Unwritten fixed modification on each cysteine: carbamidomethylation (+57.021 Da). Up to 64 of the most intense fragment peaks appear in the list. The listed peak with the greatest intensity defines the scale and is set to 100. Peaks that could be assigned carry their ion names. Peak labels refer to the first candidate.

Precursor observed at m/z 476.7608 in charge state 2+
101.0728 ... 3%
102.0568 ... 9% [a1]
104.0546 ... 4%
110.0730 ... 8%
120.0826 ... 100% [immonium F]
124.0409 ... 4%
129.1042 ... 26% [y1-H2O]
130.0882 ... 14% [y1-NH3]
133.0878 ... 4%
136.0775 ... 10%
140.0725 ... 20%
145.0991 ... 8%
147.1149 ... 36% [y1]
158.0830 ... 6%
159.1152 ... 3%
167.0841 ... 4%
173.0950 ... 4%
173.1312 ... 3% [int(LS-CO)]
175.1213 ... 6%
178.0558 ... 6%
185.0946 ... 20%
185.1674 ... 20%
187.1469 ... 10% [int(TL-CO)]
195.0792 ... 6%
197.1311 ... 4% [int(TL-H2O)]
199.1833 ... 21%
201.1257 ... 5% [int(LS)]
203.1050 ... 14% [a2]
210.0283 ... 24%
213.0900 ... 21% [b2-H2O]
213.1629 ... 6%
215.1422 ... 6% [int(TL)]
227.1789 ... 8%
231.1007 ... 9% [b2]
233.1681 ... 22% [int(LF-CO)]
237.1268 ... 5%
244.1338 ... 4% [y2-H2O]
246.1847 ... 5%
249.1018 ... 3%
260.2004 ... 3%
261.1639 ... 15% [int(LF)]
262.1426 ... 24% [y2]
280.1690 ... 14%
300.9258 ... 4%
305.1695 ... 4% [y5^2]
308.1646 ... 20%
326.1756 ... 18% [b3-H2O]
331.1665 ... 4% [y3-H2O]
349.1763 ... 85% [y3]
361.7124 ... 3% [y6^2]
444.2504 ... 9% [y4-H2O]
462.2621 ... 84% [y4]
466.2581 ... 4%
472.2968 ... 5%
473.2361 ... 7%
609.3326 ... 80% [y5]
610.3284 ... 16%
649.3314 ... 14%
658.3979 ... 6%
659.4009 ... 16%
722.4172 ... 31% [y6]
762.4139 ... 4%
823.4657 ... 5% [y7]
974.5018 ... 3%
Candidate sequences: {"ETLFLSDK": "99%"}
Calculated mass: 951.4913 Da
Error: +16.5 ppm
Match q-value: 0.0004
Protein match: o-succinylbenzoate synthase (menC, A0A7Z8CZT8)

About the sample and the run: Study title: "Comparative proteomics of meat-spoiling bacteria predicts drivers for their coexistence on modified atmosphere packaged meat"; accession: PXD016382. Conditions of this sample: material: bacterial cells; medium: meat simulation medium; time: exponential growth phase. The proteins had been digested by trypsin. MS2 spectra: HCD, acquired on Q Exactive HF-X.